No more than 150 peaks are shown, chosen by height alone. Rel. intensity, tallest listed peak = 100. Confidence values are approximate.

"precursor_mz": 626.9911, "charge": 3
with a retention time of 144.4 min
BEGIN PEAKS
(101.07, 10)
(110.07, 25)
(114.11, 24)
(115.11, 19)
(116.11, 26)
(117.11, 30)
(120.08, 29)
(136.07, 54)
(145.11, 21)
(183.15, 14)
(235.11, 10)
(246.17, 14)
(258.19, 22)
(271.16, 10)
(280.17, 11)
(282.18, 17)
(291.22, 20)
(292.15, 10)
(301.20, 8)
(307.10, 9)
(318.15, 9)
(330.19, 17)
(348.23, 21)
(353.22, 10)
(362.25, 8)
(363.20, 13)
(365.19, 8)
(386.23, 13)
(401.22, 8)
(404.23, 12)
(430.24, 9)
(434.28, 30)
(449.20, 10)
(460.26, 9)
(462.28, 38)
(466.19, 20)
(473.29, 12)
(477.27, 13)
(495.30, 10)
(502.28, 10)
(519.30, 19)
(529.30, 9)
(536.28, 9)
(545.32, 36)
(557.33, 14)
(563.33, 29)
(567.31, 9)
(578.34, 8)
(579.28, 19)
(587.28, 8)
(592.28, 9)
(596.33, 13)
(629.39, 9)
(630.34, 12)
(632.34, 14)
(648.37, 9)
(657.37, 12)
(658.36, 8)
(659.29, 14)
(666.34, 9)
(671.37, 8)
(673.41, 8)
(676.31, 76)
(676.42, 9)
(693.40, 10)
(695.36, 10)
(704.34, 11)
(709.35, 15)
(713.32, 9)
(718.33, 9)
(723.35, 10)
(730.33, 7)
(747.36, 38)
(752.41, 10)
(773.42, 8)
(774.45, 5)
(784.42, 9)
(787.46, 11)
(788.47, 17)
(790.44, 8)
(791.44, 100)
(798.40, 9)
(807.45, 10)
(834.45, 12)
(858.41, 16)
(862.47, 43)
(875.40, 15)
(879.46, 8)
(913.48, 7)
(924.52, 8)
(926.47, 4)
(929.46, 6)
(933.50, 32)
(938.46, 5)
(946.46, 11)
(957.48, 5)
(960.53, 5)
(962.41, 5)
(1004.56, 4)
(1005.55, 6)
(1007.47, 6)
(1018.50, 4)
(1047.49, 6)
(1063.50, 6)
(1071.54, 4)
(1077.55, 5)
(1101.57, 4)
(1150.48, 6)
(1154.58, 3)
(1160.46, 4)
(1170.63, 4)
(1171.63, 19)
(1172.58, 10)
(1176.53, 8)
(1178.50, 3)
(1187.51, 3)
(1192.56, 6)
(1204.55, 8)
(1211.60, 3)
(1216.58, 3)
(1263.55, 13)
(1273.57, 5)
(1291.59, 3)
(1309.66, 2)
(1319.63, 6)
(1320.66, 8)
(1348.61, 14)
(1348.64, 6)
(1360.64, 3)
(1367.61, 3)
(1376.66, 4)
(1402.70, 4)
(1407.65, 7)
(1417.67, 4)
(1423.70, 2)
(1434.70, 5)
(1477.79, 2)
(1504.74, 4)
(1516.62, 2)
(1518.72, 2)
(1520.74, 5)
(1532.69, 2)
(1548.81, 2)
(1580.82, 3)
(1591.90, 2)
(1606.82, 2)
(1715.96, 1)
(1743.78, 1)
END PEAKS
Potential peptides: {"[+144.1021]-LGFTLDAAAQAPIAAC[+45.9877]R": "very strong, 99%"}
Modified residues: an iTRAQ 4-plex tag on the N-terminus and methylthio (MMTS) blocking on C16
Molecular formula: C79[13C]3H135N22[15N]O23S2
Monoisotopic mass: 1877.9614 Da
Precursor error: -5.3 ppm
Intensity explained: 42%
Cleavages seen: 12 of 16
Protein match: Poly(A) polymerase I (pcnB, B7JBN1)
Residues: 204-220
Residues the ladder does not order: G2-F3, A14-R17
Peak identities: 114.11 (reporter) | 115.11 (reporter) | 116.11 (reporter) | 117.11 (reporter) | 120.08 (immonium F) | 145.11 (intact tag) | 258.19 (b1) | 282.18 (internal API) | 353.22 (internal APIA) | 434.28 (a3) | 462.28 (b3) | 466.19 (y4) | 545.32 (b4-H2O) | 563.33 (b4) | 579.28 (y5) | 659.29 (y6-NH3) | 676.31 (y6) | 676.42 (b5) | 709.35 (y14++) | 730.33 (y7-NH3) | 747.36 (y7) | 773.42 (b6-H2O) | 791.44 (b6) | 858.41 (y8-NH3) | 862.47 (b7) | 933.50 (b8) | 946.46 (y9) | 1004.56 (b9) | 1417.67 (y14)

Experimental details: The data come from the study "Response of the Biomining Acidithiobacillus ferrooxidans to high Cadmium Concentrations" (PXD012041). Taxonomy: Acidithiobacillus ferrooxidans ATCC 53993. Sample conditions: strain: ATCC 53993; material: cells; itraq mix: control (114), adapted to 100 mM CdSO4 (115), 60 min shock in 75 mM CdSO4 (116). Protease for the digest: trypsin. Instrument used: TripleTOF 5600.